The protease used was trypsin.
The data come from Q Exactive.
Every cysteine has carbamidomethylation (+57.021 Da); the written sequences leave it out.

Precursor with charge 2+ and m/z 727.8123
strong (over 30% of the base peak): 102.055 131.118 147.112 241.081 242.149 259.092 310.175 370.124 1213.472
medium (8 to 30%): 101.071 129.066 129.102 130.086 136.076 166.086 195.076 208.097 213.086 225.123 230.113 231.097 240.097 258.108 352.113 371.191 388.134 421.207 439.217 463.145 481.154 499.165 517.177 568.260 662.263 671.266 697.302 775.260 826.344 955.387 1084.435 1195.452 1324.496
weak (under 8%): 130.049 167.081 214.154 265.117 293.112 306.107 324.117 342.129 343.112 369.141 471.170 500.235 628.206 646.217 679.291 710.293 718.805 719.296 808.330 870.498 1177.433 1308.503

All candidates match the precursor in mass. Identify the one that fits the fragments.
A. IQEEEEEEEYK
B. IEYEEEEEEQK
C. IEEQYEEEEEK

Final answer: A, IQEEEEEEEYK. The counts of b and y ions that match are 14 for A, 3 for B and 5 for C.

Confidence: 0.99
Explained peaks:
1213.472  y9
241.081  internal EE-H2O
242.149  b2
259.092  internal EE
102.055  immonium E
310.175  y2
370.124  internal EEE-H2O
147.112  y1
136.076  immonium Y
225.123  b2-NH3
1084.435  y8
955.387  y7
130.086  y1-NH3
662.263  y10-H2O++
826.344  y6
388.134  internal EEE
129.102  y1-H2O
231.097  internal EE-CO
697.302  y5
568.260  y4
371.191  b3
439.217  y3
421.207  y3-H2O
671.266  y10++
258.108  internal QE
240.097  internal QE-H2O
1195.452  y9-H2O
1324.496  y10-NH3
517.177  internal EEEE
101.071  immonium Q
230.113  internal QE-CO
719.296  precursor-NH3++
265.117  internal EY-CO
808.330  y6-H2O
293.112  internal EY
679.291  y5-H2O
1308.503  b10
500.235  b4
214.154  a2
718.805  precursor-H2O++